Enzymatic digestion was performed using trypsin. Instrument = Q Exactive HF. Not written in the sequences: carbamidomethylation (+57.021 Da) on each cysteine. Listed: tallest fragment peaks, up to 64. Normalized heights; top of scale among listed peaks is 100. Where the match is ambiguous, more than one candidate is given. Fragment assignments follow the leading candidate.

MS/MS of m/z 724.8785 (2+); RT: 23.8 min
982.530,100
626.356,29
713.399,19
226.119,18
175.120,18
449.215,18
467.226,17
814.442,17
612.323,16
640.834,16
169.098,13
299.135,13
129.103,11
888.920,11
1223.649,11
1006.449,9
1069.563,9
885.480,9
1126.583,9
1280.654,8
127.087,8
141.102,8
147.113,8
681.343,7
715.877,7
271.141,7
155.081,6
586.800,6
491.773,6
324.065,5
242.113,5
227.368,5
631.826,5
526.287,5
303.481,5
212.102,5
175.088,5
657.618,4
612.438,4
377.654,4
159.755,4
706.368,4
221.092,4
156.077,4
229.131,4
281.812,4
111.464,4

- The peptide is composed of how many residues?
  It contains 16 residues.

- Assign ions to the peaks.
  m/z 175.12: y1 +R
m/z 626.36: y6
m/z 713.40: y7 +S
m/z 814.44: y8 +T
m/z 885.48: y9 +A
m/z 982.53: y10 +P
m/z 491.77: y10 2+
m/z 1069.56: y11 +S
m/z 1126.58: y12 +G
m/z 1223.65: y13 +P
m/z 612.32: y13 2+
m/z 1280.65: y14 +G
m/z 640.83: y14 2+
m/z 169.10: b2 +PA
m/z 226.12: b3 +G
m/z 467.23: b6 +PGS
m/z 526.29: y11-H2O 2+
m/z 631.83: y14-H2O 2+
m/z 449.22: b6-H2O
m/z 141.10: a2
m/z 715.88: p-H2O 2+
m/z 127.09: internal GP-CO
m/z 155.08: internal GP
m/z 212.10: internal GPG
m/z 242.11: internal PGS
m/z 299.14: internal GPGS

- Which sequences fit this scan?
  PAGPGSPATSPPASVR
Reliability: very high, 99%